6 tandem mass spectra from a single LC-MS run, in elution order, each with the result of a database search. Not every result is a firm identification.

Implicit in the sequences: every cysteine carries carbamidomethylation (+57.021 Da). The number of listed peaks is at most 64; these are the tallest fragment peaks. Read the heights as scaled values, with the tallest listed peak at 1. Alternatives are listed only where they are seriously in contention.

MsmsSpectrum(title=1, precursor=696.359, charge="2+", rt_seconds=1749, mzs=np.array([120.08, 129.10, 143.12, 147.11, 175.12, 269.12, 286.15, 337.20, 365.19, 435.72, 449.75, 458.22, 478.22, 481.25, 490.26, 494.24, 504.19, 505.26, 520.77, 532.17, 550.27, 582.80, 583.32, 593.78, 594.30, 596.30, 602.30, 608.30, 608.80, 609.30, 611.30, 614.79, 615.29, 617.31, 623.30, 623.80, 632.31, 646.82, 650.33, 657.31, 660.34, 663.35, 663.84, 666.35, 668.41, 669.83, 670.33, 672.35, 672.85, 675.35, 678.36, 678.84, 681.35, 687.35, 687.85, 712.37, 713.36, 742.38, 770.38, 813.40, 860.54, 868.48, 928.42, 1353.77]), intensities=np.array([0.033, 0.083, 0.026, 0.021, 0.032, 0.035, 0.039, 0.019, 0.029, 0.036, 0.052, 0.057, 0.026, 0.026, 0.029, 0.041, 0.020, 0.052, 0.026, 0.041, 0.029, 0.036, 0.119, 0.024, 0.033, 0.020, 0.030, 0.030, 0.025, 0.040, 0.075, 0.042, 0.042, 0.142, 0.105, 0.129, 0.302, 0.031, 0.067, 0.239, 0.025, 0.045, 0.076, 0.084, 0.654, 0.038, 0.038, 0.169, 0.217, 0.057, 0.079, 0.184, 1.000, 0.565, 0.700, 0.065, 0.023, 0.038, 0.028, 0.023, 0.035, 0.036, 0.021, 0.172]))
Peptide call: unknown

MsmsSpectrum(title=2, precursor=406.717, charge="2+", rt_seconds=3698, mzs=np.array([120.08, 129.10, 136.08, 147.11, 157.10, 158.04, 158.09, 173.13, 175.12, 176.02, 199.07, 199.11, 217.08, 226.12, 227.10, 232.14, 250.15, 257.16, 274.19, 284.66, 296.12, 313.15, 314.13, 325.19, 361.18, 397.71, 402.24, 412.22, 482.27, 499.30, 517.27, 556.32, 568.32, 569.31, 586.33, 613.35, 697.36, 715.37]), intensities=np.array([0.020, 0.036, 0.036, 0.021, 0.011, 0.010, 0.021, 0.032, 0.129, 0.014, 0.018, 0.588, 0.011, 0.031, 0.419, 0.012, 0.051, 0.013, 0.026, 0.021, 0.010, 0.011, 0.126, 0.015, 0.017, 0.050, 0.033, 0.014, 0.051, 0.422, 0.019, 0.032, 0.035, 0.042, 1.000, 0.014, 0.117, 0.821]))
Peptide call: PESPQVR
Estimated confidence: high
PTMs: none; Share of listed intensity explained: 94%; Specificity: one end was not made by the enzyme
Peaks accounted for:
  158.09 y1-NH3
  175.12 y1
  199.07 int. ES-H2O
  199.11 a2
  217.08 int. ES
  226.12 int. PQ
  227.10 b2
  250.15 y4++
  257.16 y2-NH3
  274.19 y2
  284.66 y5-H2O++
  296.12 b3-H2O
  313.15 int. SPQ
  314.13 b3
  325.19 int. PQV
  397.71 prec-H2O++
  402.24 y3
  412.22 int. SPQV
  482.27 y4-NH3
  499.30 y4
  568.32 y5-H2O
  569.31 y5-NH3
  586.33 y5
  697.36 y6-H2O
  715.37 y6

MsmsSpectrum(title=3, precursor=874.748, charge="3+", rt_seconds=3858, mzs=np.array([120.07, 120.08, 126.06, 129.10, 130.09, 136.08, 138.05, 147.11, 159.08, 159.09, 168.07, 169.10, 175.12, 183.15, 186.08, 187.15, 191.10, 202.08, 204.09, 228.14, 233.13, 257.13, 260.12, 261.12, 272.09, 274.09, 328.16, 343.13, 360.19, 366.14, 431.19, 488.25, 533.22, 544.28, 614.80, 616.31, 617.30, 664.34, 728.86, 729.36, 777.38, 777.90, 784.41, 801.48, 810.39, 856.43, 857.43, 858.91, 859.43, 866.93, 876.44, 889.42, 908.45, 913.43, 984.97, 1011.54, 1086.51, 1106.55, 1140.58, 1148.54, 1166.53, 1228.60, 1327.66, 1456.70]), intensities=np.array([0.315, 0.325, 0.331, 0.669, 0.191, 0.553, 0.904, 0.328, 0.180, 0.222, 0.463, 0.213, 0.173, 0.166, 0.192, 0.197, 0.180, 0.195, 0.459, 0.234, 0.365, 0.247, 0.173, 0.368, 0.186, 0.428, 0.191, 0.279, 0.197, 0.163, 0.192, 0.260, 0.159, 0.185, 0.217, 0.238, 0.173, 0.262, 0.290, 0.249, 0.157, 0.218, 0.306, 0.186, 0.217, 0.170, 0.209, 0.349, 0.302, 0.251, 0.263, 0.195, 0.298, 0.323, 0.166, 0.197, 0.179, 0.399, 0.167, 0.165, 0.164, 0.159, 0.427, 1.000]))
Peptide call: TSQNLEAAREQVEPYVQQASDSAT
Estimated confidence: fairly high
PTMs: none; Share of listed intensity explained: 37%; Specificity: one end was not made by the enzyme
Peaks accounted for:
  120.07 y1
  136.08 Y immonium
  191.10 y2
  260.12 y3-H2O
  328.16 int. QQA
  360.19 int. PYV
  431.19 b4
  488.25 int. PYVQ
  533.22 y6-H2O
  544.28 b5
  614.80 b11++
  616.31 int. PYVQQ
  664.34 b12++
  728.86 b13++
  777.38 b14++
  858.91 b15++
  908.45 b16++
  1106.55 b20-H2O++
  1148.54 y11-H2O
  1166.53 y11
  1228.60 b11
  1327.66 b12
  1456.70 b13

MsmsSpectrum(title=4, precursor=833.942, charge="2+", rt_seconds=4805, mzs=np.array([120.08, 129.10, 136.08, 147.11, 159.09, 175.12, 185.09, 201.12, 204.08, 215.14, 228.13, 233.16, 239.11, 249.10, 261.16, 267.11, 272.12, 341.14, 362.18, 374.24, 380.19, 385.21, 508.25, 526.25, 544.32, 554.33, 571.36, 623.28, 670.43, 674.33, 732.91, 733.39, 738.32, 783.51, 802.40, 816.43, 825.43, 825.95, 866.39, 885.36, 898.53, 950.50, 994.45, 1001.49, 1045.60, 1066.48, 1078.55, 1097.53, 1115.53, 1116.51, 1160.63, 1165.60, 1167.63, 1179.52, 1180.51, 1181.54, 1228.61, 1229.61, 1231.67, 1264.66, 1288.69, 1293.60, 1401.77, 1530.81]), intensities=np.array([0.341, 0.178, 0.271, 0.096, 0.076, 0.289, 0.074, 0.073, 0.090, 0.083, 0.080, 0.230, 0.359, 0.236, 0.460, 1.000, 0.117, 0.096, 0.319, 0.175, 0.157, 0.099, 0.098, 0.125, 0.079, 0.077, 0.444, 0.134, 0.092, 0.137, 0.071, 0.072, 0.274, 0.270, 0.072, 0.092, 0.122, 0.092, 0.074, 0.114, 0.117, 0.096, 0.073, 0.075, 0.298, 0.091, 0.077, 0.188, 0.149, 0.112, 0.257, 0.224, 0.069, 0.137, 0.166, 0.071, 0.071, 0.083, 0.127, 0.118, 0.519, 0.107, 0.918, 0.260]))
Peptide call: TTSLVSQYKDQLQR
Estimated confidence: fairly high
PTMs: none; Share of listed intensity explained: 13%; Specificity: one end was not made by the enzyme
Peaks accounted for:
  136.08 Y immonium
  175.12 y1
  185.09 b2-H2O
  272.12 b3-H2O
  385.21 b4-H2O
  544.32 y4
  825.43 prec-NH3++
  950.50 y7
  1165.60 y9
  1264.66 y10

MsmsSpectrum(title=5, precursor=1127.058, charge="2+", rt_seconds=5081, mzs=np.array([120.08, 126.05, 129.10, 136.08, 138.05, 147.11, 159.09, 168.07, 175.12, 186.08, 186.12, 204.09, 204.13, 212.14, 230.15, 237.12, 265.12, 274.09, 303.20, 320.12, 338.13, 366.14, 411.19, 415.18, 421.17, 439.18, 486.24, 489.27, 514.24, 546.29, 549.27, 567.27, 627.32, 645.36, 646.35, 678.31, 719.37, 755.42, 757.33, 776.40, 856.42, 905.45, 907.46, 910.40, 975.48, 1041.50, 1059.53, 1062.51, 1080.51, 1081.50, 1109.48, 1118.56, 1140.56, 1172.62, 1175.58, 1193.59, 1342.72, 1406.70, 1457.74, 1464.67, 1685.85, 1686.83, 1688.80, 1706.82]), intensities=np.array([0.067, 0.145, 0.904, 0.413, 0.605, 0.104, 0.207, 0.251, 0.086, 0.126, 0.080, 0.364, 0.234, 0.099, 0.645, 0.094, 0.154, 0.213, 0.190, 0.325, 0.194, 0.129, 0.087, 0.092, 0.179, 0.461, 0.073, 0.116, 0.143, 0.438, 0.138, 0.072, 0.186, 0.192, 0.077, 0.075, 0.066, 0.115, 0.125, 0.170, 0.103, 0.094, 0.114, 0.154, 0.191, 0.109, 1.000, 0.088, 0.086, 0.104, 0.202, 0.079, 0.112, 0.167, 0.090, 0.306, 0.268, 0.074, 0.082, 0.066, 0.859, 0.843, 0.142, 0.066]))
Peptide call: SSYTKPMDGLLPWMVGGEVGK picked at isotope +1
Estimated confidence: high
PTMs: none; Share of listed intensity explained: 65%
Peaks accounted for:
  129.10 y1-H2O
  136.08 Y immonium
  147.11 y1
  159.09 W immonium
  186.12 y2-H2O
  204.13 y2
  212.14 int. TK-H2O
  230.15 int. TK
  237.12 int. YT-CO
  265.12 int. YT
  303.20 y3
  320.12 b3-H2O
  338.13 b3
  411.19 a4
  415.18 int. PWM
  421.17 b4-H2O
  439.18 b4
  489.27 y5
  546.29 y6
  549.27 b5-H2O
  567.27 b5
  627.32 int. PMDGLL
  645.36 y7
  776.40 y8
  907.46 y17++
  910.40 b8
  1059.53 y10
  1080.51 b10
  1172.62 y11
  1175.58 b11-H2O
  1193.59 b11
  1342.72 y13
  1457.74 y14
  1685.85 y16
  1706.82 b15

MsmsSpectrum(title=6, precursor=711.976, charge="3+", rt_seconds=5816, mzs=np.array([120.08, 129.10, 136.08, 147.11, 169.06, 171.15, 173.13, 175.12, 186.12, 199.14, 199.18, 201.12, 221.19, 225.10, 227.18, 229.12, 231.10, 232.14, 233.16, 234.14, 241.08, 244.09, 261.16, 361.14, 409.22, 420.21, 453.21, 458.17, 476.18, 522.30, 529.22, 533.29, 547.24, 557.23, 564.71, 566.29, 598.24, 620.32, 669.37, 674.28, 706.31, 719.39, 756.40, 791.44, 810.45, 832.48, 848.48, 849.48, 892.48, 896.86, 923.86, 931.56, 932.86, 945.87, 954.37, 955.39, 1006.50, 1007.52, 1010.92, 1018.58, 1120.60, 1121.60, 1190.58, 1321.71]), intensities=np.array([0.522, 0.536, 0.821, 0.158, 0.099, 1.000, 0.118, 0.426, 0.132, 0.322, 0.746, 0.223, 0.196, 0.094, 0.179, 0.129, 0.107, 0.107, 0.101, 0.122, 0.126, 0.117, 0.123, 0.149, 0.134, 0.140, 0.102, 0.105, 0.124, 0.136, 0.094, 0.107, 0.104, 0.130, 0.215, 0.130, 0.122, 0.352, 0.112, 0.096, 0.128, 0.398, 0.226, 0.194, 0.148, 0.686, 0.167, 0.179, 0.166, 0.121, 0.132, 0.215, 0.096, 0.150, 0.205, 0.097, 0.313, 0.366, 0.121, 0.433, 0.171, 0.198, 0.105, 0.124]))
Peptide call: LLDSDGTCLDSYSFIFSR + a calcium ion in place of two protons (+37.947 Da) (site open)
Estimated confidence: fairly high
Peaks accounted for:
  120.08 F immonium
  136.08 Y immonium
  175.12 y1
  199.18 a2
  227.18 b2
  409.22 y3
  522.30 y4
  598.24 y15+++
  669.37 y5
  674.28 y17+++
  706.31 prec-NH3+++
  756.40 y6
  896.86 y15++
  945.87 y16-NH3++
  954.37 y16++
  1006.50 y8
  1010.92 y17++

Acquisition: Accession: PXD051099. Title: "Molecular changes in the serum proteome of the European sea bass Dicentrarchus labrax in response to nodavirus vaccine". The sample was prepared from Dicentrarchus labrax. Recorded for this sample: material: blood serum. Digestion was done with trypsin. Which instrument? Orbitrap Exploris 480.